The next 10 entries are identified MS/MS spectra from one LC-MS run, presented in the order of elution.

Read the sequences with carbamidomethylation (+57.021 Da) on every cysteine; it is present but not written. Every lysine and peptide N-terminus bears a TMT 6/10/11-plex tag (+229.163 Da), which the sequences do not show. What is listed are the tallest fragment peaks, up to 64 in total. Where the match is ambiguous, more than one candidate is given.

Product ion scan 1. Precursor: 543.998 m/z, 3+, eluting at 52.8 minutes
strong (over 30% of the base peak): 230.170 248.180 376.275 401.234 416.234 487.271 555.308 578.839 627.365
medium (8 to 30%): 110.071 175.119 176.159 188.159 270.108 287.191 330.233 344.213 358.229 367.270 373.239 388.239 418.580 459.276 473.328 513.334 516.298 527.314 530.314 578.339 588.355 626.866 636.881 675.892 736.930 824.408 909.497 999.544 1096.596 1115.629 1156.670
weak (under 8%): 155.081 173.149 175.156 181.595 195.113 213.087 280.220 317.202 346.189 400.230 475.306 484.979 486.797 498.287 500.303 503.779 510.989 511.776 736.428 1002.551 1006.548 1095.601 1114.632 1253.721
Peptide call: QPPETDKK (prob. 90%)
Molecular formula: C64[13C]12H127N14[15N]3O21
Theoretical neutral mass: 1628.9706 Da
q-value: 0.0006
Observed mass: 1628.972 Da
Residues whose order the peaks leave open: P3-E4, T5-D6
Peak assignments:
| m/z | ion |
|---|---|
| 230.170 | intact tag |
| 330.233 | a1 |
| 358.229 | b1 |
| 367.270 | y2++ |
| 376.275 | y1 |
| 475.306 | y4++ |
| 588.355 | y6++ |
| 636.881 | y7++ |

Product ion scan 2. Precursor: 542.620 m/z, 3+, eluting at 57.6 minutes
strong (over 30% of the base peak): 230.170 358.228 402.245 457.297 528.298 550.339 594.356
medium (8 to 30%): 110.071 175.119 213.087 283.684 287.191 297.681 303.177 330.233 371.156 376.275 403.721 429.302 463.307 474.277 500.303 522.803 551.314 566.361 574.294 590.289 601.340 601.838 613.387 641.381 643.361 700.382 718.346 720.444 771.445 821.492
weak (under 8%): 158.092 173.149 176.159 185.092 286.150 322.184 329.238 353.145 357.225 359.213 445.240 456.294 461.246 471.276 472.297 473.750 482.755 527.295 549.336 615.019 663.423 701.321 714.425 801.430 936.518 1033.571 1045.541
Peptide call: ELELGHQEAQSR (prob. 85%)
Molecular formula: C65[13C]4H113N20[15N]O24
Theoretical neutral mass: 1624.8372 Da
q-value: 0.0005
Observed mass: 1624.838 Da
Residues whose order the peaks leave open: A9-S11
Peak assignments:
| m/z | ion |
|---|---|
| 110.071 | Imm-H |
| 158.092 | y1-NH3 |
| 175.119 | y1 |
| 230.170 | intact tag |
| 359.213 | b1 |
| 461.246 | y4 |
| 472.297 | b2 |
| 590.289 | y5 |
| 601.340 | b3 |
| 701.321 | y6-NH3 |
| 714.425 | b4 |
| 718.346 | y6 |
| 771.445 | b5 |
Another precursor seems to contribute: QVHPDTGISSK/3 at m/z 542.98, with y1 376.275, b2 457.297, y2 463.307, y3 550.339, b3 594.356, y4 663.423, y5 720.444, y6 821.492, y7 936.518, y8 1033.571

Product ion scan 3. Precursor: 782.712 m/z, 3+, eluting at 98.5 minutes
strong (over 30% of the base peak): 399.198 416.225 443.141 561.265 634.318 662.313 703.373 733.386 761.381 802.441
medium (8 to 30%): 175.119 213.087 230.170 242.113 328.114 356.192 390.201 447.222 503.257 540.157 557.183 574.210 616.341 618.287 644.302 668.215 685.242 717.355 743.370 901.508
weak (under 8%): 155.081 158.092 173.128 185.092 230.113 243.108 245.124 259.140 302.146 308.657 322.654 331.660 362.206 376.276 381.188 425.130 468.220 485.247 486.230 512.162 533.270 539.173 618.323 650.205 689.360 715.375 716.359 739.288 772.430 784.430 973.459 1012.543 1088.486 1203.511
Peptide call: CGNTVPDDDNQVVSLSPGSR (prob. 99%)
Molecular formula: C92[13C]4H157N28[15N]O37S
Theoretical neutral mass: 2345.1120 Da
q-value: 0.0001
Observed mass: 2345.114 Da
Residues whose order the peaks leave open: P6-D7, N10-Q11, P17-S19
Peak assignments:
| m/z | ion |
|---|---|
| 155.081 | PG internal |
| 158.092 | y1-NH3 |
| 175.119 | y1 |
| 185.092 | SP internal |
| 213.087 | PD internal |
| 230.170 | intact tag |
| 242.113 | SPG internal |
| 243.108 | NQ internal |
| 245.124 | y2-NH3 |
| 302.146 | y3-NH3 |
| 328.114 | PDD internal |
| 362.206 | a1 |
| 390.201 | b1 |
| 399.198 | y4-NH3 |
| 416.225 | y4 |
| 443.141 | PDDD internal |
| 447.222 | b2 |
| 485.247 | y5-H2O |
| 486.230 | y5-NH3 |
| 503.257 | y5 |
| 533.270 | a3 |
| 557.183 | PDDDN internal |
| 561.265 | b3 |
| 616.341 | y6 |
| 634.318 | a4 |
| 644.302 | b4-H2O |
| 662.313 | b4 |
| 685.242 | PDDDNQ internal |
| 703.373 | y7 |
| 733.386 | a5 |
| 743.370 | b5-H2O |
| 761.381 | b5 |
| 784.430 | y8-H2O |
| 802.441 | y8 |
| 901.508 | y9 |
| 973.459 | b7 |
| 1012.543 | y10-NH3 |
| 1088.486 | b8 |
| 1203.511 | b9 |

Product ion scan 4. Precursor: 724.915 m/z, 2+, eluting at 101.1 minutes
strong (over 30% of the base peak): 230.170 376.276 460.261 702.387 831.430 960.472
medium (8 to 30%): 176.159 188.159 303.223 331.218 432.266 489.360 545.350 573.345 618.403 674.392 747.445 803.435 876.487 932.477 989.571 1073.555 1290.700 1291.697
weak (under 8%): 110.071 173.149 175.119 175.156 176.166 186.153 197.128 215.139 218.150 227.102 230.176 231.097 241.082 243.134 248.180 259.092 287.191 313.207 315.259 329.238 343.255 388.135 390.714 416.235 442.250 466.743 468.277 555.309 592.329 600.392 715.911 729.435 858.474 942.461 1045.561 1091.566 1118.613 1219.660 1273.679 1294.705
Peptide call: TEIEEELK (prob. 99%)
Molecular formula: C58[13C]8H111N11[15N]2O22
Theoretical neutral mass: 1447.8176 Da
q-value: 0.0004
Observed mass: 1447.815 Da
Residues whose order the peaks leave open: none
Peak assignments:
| m/z | ion |
|---|---|
| 215.139 | EI-CO internal |
| 230.170 | intact tag |
| 231.097 | EE-CO internal |
| 241.082 | EE-H2O internal |
| 243.134 | EI internal |
| 259.092 | EE internal |
| 303.223 | a1 |
| 331.218 | b1 |
| 376.276 | y1 |
| 388.135 | EEE internal |
| 432.266 | a2 |
| 442.250 | b2-H2O |
| 460.261 | b2 |
| 489.360 | y2 |
| 545.350 | a3 |
| 573.345 | b3 |
| 600.392 | y3-H2O |
| 618.403 | y3 |
| 674.392 | a4 |
| 702.387 | b4 |
| 715.911 | p-H2O++ |
| 729.435 | y4-H2O |
| 747.445 | y4 |
| 803.435 | a5 |
| 831.430 | b5 |
| 858.474 | y5-H2O |
| 876.487 | y5 |
| 932.477 | a6 |
| 942.461 | b6-H2O |
| 960.472 | b6 |
| 989.571 | y6 |
| 1045.561 | a7 |
| 1073.555 | b7 |
| 1118.613 | y7 |

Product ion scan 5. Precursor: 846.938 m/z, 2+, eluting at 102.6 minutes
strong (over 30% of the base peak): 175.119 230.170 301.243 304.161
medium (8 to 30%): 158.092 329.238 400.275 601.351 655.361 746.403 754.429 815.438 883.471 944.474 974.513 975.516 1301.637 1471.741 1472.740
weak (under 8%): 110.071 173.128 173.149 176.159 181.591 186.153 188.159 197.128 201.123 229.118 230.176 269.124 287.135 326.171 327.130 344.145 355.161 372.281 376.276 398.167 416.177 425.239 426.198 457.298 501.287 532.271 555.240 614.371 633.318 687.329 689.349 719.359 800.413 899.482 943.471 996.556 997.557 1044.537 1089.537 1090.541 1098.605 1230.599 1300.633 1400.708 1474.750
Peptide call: VAGM[Oxidation]DVELTVEER (prob. 99%)
Molecular formula: C68[13C]4H122N17[15N]O26S
Theoretical neutral mass: 1691.8603 Da
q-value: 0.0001
Observed mass: 1691.861 Da
Residues whose order the peaks leave open: V6-E7, V10-E11
Peak assignments:
| m/z | ion |
|---|---|
| 158.092 | y1-NH3 |
| 175.119 | y1 |
| 230.170 | intact tag |
| 287.135 | y2-NH3 |
| 301.243 | a1 |
| 304.161 | y2 |
| 329.238 | b1 |
| 344.145 | DVE internal |
| 372.281 | a2 |
| 400.275 | b2 |
| 416.177 | y3-NH3 |
| 457.298 | b3 |
| 532.271 | y4 |
| 633.318 | y5 |
| 655.361 | b5-CH4SO |
| 719.359 | b5 |
| 746.403 | y6 |
| 754.429 | b6-CH4SO |
| 800.413 | b6-H2O |
| 883.471 | b7-CH4SO |
| 974.513 | y8 |
| 975.516 | y8 13C |
| 996.556 | b8-CH4SO |
| 997.557 | b8-CH4SO 13C |
| 1089.537 | y9 |
| 1300.633 | y12-CH4SO |

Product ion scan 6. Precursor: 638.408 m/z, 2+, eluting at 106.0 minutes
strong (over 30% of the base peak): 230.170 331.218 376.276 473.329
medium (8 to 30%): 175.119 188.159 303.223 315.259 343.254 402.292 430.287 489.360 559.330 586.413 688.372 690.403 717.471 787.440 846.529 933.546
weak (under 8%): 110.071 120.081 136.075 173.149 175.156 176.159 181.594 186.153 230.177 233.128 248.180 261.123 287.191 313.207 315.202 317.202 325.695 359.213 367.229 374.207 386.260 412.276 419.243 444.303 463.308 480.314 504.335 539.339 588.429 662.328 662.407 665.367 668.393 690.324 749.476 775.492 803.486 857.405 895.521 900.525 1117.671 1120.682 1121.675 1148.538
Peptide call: TVPYLPK (prob. 99%)
Molecular formula: C56[13C]8H104N10[15N]2O14
Theoretical neutral mass: 1274.8004 Da
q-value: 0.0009
Observed mass: 1274.801 Da
Residues whose order the peaks leave open: none
Peak assignments:
| m/z | ion |
|---|---|
| 136.075 | Imm-Y |
| 230.170 | intact tag |
| 303.223 | a1 |
| 331.218 | b1 |
| 374.207 | PYL internal |
| 376.276 | y1 |
| 402.292 | a2 |
| 412.276 | b2-H2O |
| 430.287 | b2 |
| 473.329 | y2 |
| 586.413 | y3 |
| 662.407 | a4 |
| 690.403 | b4 |
| 749.476 | y4 |
| 775.492 | a5 |
| 803.486 | b5 |
| 846.529 | y5 |

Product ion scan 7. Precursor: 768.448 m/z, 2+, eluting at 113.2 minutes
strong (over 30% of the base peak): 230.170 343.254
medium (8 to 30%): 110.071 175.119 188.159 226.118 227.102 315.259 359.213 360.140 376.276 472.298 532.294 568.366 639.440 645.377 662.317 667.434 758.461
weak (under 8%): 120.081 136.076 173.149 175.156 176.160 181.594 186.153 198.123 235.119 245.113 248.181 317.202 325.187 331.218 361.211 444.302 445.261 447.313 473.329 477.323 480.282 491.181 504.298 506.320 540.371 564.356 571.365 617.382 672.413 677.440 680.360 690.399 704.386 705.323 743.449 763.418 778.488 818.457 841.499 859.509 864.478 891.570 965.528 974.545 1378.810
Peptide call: EIVTALSCGK (prob. 90%)
Molecular formula: C61[13C]8H120N14[15N]2O20S
Theoretical neutral mass: 1534.8795 Da
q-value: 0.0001
Observed mass: 1534.881 Da
Residues whose order the peaks leave open: S7-G9
Peak assignments:
| m/z | ion |
|---|---|
| 230.170 | intact tag |
| 331.218 | a1 |
| 359.213 | b1 |
| 376.276 | y1 |
| 444.302 | a2 |
| 472.298 | b2 |
| 571.365 | b3 |
| 672.413 | b4 |
| 680.360 | y4 |
| 743.449 | b5 |
| 864.478 | y6 |
| 965.528 | y7 |

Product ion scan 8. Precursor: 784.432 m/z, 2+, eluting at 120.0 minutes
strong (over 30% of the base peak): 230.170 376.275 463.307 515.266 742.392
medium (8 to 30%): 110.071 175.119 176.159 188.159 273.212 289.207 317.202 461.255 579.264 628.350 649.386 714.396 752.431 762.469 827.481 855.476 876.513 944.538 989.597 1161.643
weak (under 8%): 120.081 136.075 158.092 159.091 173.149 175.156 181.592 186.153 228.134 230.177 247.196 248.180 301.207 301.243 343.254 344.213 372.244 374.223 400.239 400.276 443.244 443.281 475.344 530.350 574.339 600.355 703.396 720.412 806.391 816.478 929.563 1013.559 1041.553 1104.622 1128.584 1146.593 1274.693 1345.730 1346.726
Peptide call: SM[Oxidation]DINLWSK (prob. 99%)
Molecular formula: C64[13C]8H116N14[15N]2O20S
Theoretical neutral mass: 1566.8482 Da
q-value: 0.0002
Observed mass: 1566.849 Da
Residues whose order the peaks leave open: none
Peak assignments:
| m/z | ion |
|---|---|
| 159.091 | Imm-W |
| 230.170 | intact tag |
| 289.207 | a1 |
| 317.202 | b1 |
| 376.275 | y1 |
| 400.239 | b2-CH4SO |
| 463.307 | y2 |
| 515.266 | b3-CH4SO |
| 579.264 | b3 |
| 628.350 | b4-CH4SO |
| 649.386 | y3 |
| 742.392 | b5-CH4SO |
| 752.431 | p-CH4SO++ |
| 762.469 | y4 |
| 806.391 | b5 |
| 855.476 | b6-CH4SO |
| 876.513 | y5 |
| 989.597 | y6 |
| 1041.553 | b7-CH4SO |
| 1104.622 | y7 |
| 1128.584 | b8-CH4SO |

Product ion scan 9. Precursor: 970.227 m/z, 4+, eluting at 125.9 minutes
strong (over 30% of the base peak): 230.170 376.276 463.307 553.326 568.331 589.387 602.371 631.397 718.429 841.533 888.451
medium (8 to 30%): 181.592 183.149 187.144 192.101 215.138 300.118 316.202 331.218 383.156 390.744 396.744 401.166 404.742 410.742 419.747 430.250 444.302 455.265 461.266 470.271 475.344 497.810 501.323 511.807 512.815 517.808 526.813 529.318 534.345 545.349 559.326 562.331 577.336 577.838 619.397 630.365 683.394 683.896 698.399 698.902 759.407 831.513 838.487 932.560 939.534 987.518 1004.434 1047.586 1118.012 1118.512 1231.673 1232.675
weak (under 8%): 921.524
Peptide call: AEVTEEVEDGKEDDDDEETENSLPIPASK (prob. 90%)
Molecular formula: C154[13C]12H264N35[15N]3O67
Theoretical neutral mass: 3876.8733 Da
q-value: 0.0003
Observed mass: 3876.879 Da
Residues whose order the peaks leave open: A1-E2, E8-D16, E17-L23, P24-I25
Peak assignments:
| m/z | ion |
|---|---|
| 230.170 | intact tag |
| 316.202 | y4++ |
| 376.276 | y1 |
| 401.166 | VEDG internal |
| 430.250 | b2 |
| 463.307 | y2 |
| 501.323 | a3 |
| 512.815 | y8-NH3++ |
| 529.318 | b3 |
| 534.345 | y3 |
| 602.371 | a4 |
| 630.365 | b4 |
| 631.397 | y4 |
| 759.407 | b5 |
| 841.533 | y6 |
| 888.451 | b6 |
| 987.518 | b7 |
| 1118.012 | b16++ |
| 1118.512 | b16++ 13C |

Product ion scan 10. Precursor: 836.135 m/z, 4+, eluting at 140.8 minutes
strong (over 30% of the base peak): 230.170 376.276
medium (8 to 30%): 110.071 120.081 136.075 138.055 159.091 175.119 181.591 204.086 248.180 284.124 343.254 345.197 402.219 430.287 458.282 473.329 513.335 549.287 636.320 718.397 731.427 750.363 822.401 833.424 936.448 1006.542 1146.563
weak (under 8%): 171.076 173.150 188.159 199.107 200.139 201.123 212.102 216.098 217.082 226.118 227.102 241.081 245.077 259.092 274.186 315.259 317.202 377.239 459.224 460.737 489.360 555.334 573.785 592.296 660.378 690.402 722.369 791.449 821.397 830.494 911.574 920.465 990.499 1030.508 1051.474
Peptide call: DLPYDQSTWEEDEMNIPEYEDHK (prob. 90%)
Molecular formula: C141[13C]8H215N31[15N]2O52S
Theoretical neutral mass: 3340.5124 Da
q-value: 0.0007
Observed mass: 3340.511 Da
Residues whose order the peaks leave open: Q6-I16, P17-E18, Y19-D21
Peak assignments:
| m/z | ion |
|---|---|
| 110.071 | Imm-H |
| 136.075 | Imm-Y |
| 159.091 | Imm-W |
| 230.170 | intact tag |
| 317.202 | a1 |
| 345.197 | b1 |
| 376.276 | y1 |
| 430.287 | a2 |
| 458.282 | b2 |
| 460.737 | y5++ |
| 513.335 | y2 |
| 555.334 | b3 |
| 573.785 | y7++ |
| 690.402 | a4 |
| 718.397 | b4 |
| 833.424 | b5 |
| 920.465 | y5 |
| 1030.508 | b7-H2O |
| 1146.563 | y7 |

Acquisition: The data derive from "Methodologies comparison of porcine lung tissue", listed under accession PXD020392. organism=Sus scrofa domesticus. Recorded for this sample: material: lung tissue; tmt mix: control and hydrogen sulfide inhalation lung samples; fraction: fraction 4. The digest was prepared with trypsin. The instrument in this experiment was Orbitrap Fusion Lumos; ions were fragmented by HCD.